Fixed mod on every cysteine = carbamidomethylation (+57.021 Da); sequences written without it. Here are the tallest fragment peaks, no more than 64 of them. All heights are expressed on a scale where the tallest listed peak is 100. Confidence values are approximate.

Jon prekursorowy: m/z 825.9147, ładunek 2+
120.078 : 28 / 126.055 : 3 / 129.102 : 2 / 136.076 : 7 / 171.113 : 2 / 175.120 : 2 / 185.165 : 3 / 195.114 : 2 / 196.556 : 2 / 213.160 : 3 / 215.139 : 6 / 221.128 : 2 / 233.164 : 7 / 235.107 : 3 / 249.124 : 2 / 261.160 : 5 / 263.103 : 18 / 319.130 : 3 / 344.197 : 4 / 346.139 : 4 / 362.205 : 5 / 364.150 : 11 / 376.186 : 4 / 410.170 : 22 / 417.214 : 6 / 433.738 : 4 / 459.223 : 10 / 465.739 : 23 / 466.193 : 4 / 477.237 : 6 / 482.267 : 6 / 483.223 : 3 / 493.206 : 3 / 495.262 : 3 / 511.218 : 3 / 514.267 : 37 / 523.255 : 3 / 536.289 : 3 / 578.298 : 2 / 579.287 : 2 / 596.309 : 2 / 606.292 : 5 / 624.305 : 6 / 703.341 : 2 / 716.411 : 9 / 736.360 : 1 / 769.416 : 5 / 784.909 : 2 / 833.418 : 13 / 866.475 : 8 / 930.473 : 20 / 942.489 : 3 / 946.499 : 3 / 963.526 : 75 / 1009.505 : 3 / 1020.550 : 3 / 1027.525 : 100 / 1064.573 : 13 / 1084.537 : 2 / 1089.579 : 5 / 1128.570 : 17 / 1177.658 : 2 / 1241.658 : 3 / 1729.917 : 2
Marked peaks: {"y1 +R": 175.120, "y4 +LM[+15.9949]T": 536.289, "y6 +AE": 736.360, "y7 +P": 833.418, "y7(2+)": 417.214, "y8 +P": 930.473, "y8(2+)": 465.739, "y9 +P": 1027.525, "y9(2+)": 514.267, "y10 +T": 1128.570, "y11 +L": 1241.658, "b2 +FD": 263.103, "b3 +F": 410.170, "b4 +L": 523.255, "b5 +T": 624.305, "y7-CH4SO": 769.416, "y8-CH4SO": 866.475, "y8-CH4SO(2+)": 433.738, "y9-CH4SO": 963.526, "y9-H2O": 1009.505, "y9-CH4SO(2+)": 482.267, "y10-CH4SO": 1064.573, "y11-CH4SO": 1177.658, "b5-H2O": 606.292, "b6-H2O": 703.341, "a2": 235.107, "a4": 495.262, "a5": 596.309, "internal-PP": 195.114, "internal-LT": 215.139, "internal-FL-CO": 233.164, "internal-FL": 261.160, "internal-FLT-H2O": 344.197, "internal-FLT": 362.205, "internal-DFL": 376.186, "internal-DFLT": 477.237, "imm(F)": 120.078}
Best candidate: FDFLTPPPAELM[+15.9949]TR
P(correct): 0.99
Modified residues: oxidation on M12 | Chemical formula: C76H115N17O22S | Calculated monoisotopic mass: 1649.8123 Da | Share of listed intensity explained: 83% | Protein: RNA helicase (SMACR_06726, A0A8S8ZT59) | Neutral mass: 1649.815 Da

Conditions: Organism: Sordaria macrospora. Sample conditions: strain: R19027 (wild type); genotype: wild type; genome: PRJNA391581; material: mycelium; time: 7 days; medium: BMM liquid medium; method: trypsin digestion, pH 8. Digestion enzyme: trypsin.